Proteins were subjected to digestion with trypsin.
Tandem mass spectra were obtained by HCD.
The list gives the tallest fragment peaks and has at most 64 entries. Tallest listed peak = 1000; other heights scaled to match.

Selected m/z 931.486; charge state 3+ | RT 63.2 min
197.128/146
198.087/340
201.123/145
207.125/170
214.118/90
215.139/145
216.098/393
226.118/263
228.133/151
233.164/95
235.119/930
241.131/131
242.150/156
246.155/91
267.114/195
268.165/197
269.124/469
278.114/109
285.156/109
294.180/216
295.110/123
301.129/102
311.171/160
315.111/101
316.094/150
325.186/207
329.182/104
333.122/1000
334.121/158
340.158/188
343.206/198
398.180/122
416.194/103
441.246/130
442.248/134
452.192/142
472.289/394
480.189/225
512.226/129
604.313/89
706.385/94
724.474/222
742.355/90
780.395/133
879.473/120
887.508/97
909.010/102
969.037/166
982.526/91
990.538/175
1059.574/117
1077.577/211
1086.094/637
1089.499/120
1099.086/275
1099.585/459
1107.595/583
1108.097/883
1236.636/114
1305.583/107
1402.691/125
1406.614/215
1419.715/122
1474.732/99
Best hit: NAM(ox)FVPHYNLNANSVLYALK(cam)GRAR
Certainty: doubtful
Other contenders: none close
Measured neutral mass: 2791.436 Da
What each peak is: b_3 = 333.12; y_19(2+) M+1 = 1108.10; y_19(2+) = 1107.60; b_3-64 = 269.12; y_19-17(2+) M+1 = 1099.59; y_19-17(2+) = 1099.09; b_4 = 480.19; y_17(2+) = 990.54; b_3-17 = 316.09; a_4 = 452.19; y_4-17 = 442.25; int(PHYN) = 512.23; b_7-18(2+) = 398.18; b_4-64 = 416.19; y_16(2+) = 909.01; b_3-18 = 315.11; y_2 = 246.16